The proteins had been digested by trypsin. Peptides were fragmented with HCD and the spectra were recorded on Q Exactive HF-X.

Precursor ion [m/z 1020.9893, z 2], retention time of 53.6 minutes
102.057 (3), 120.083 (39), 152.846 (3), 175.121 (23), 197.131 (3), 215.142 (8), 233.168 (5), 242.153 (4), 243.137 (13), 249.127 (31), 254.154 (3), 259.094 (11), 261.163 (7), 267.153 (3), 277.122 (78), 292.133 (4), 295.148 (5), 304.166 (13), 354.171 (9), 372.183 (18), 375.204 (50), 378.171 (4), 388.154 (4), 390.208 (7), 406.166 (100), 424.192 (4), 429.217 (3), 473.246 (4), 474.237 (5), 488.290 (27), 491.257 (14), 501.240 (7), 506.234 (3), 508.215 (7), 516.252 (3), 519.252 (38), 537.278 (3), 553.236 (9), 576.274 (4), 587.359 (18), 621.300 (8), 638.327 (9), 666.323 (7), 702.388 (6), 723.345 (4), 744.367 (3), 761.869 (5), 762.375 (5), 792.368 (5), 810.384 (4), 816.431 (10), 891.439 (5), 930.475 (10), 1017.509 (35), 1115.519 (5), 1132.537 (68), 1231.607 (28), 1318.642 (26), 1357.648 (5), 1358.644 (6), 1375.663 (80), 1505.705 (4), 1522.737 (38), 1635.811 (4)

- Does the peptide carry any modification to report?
  No modifications to list.

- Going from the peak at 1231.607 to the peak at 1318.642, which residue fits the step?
  The difference is 87.035, which corresponds to serine (S), residue mass 87.032.

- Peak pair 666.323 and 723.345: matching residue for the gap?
  The step is 57.022; glycine (G) has residue mass 57.021 and matches it.

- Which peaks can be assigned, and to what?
  175.121 y1 | 304.166 y2 | 375.204 y3 | 488.290 y4 | 587.359 y5 | 702.388 y6 | 816.431 y7 | 930.475 y8 | 1017.509 y9 | 1132.537 y10 | 1231.607 y11 | 1318.642 y12 | 1375.663 y13 | 1522.737 y14 | 761.869 y14^2+ | 1635.811 y15 | 277.122 b2 | 406.166 b3 | 519.252 b4 | 666.323 b5 | 723.345 b6 | 810.384 b7 | 1115.519 y10-NH3 | 1357.648 y13-H2O | 1358.644 y13-NH3 | 1505.705 y14-NH3 | 388.154 b3-H2O | 501.240 b4-H2O | 792.368 b7-H2O | 891.439 b8-H2O | 249.127 a2 | 378.171 a3 | 491.257 a4 | 638.327 a5 | 215.142 internal-EL-CO | 233.168 internal-LF-CO | 243.137 internal-EL | 259.094 internal-EE | 261.163 internal-LF | 292.133 internal-FGS | 354.171 internal-EEL-H2O | 372.183 internal-EEL | 390.208 internal-ELF | 102.057 E immonium | 120.083 F immonium | 762.375 y14^2+ 13C

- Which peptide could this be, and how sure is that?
  FEELFGSVDSNNDVIAER
Estimated probability: 99%
Not ruled out: n/a

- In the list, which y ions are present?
  y1, y2, y3, y4, y5, y6, y7, y8, y9, y10, y11, y12, y13, y14 and y15.

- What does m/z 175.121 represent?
  The ion at m/z 175.121 is y1, corresponding to the last residue (R), charge 1+.